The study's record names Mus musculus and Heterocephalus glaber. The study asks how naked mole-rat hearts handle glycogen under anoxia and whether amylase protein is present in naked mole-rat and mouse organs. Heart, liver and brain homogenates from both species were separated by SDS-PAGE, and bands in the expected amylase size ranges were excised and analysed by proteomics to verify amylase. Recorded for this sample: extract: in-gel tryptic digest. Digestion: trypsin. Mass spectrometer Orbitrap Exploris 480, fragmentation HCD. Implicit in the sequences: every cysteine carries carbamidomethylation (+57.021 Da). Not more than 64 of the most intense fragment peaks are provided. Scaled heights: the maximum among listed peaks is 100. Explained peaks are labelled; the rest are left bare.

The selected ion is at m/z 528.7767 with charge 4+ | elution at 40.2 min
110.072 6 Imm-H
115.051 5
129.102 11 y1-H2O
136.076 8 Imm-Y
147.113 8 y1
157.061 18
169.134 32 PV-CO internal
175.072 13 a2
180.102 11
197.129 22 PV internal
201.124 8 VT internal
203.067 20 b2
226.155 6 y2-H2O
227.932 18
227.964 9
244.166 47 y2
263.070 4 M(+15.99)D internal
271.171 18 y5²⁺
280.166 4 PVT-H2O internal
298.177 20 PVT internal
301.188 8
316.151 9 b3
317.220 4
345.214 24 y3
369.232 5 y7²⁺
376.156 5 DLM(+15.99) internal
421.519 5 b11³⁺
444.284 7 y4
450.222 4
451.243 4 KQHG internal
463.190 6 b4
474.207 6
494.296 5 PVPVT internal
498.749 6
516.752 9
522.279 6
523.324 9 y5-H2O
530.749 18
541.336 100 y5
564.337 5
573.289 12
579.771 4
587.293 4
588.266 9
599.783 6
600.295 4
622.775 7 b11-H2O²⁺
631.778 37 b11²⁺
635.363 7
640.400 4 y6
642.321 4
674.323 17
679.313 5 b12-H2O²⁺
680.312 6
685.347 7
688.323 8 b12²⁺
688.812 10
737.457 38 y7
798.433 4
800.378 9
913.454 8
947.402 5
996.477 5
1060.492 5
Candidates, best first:
* SDLM(+15.99)DYAKQHGIPVPVTPK	firm
Molecular formula: C94H150N24O29S | Theoretical neutral mass: 2111.0721 Da | Explained intensity: 67% | Bond coverage: 11 of 18 | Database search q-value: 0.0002 | Neutral mass: 2111.078 Da | Order not fixed by the main ion series: S1-D2, D5-G11